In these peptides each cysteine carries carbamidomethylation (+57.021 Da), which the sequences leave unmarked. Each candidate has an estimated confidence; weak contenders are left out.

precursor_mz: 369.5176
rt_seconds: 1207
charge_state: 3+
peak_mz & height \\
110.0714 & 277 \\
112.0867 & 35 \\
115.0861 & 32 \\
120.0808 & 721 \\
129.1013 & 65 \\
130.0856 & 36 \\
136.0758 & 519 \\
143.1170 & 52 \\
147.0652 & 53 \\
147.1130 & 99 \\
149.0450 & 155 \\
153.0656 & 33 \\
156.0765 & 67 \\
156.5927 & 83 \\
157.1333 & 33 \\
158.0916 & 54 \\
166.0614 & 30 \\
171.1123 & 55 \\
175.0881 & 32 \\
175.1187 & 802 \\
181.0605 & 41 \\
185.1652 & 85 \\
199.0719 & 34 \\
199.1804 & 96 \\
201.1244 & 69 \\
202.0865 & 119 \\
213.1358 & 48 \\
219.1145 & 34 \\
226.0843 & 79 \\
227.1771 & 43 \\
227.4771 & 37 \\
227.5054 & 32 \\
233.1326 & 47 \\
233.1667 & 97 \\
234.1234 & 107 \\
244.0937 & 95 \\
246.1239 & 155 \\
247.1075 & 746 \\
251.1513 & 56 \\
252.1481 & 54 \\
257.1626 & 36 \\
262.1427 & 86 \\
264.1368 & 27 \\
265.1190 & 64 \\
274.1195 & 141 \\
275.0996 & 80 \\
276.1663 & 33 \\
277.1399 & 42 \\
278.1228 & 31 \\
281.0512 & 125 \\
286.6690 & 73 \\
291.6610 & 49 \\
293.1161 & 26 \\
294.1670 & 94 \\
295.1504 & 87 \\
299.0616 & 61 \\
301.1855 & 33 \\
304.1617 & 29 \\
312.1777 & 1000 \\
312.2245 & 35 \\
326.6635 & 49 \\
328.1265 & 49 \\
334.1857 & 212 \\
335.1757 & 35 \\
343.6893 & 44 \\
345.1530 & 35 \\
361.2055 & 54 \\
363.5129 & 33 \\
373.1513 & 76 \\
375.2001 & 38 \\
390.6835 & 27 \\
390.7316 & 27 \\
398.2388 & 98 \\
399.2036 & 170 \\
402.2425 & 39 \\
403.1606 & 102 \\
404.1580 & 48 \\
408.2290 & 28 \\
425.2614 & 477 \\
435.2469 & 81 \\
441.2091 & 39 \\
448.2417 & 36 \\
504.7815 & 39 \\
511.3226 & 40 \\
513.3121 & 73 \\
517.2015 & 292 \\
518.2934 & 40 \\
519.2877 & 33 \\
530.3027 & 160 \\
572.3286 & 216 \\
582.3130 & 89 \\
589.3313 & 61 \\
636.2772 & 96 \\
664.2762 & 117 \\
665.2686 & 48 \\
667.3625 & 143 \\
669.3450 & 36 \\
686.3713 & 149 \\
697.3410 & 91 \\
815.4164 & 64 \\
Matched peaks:
* 175.1187 = y1 +R
* 312.1777 = y2 +H
* 156.5927 = y2(2+)
* 425.2614 = y3 +I
* 213.1358 = y3(2+)
* 572.3286 = y4 +F
* 286.6690 = y4(2+)
* 686.3713 = y5 +N
* 343.6893 = y5(2+)
* 815.4164 = y6 +E
* 158.0916 = y1-17
* 294.1670 = y2-18
* 295.1504 = y2-17
* 669.3450 = y5-17
* 335.1757 = y5-17(2+)
* 399.2036 = y6-18(2+)
* 274.1195 = b2-18
* 275.0996 = b2-17
* 403.1606 = b3-18
* 517.2015 = b4-18
* 664.2762 = b5-18
* 264.1368 = a2
* 363.5129 = prec-18(3+)
* 226.0843 = internal EN-18
* 244.0937 = internal EN
* 251.1513 = internal IH
* 375.2001 = internal NFI
* 110.0714 = H immonium
* 112.0867 = R-17 immonium
* 120.0808 = F immonium
* 136.0758 = Y immonium
Suggested sequence: QYENFIHR (confidence 0.99)
Formula: C50H71N15O14
Monoisotopic mass: 1105.5305 Da
From protein: Periplakin (PPL, F1N2K8)
Species: Bos taurus
Observed mass: 1105.531 Da

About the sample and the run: In terms of species, the sample is from Bos taurus. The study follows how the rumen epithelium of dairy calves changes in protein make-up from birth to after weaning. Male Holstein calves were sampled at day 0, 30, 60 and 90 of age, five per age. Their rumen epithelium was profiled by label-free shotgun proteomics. Conditions of this sample: strain: Holstein; material: rumen epithelium. The protein sample was treated with trypsin for digestion. Acquisition: HCD on Q Exactive HF.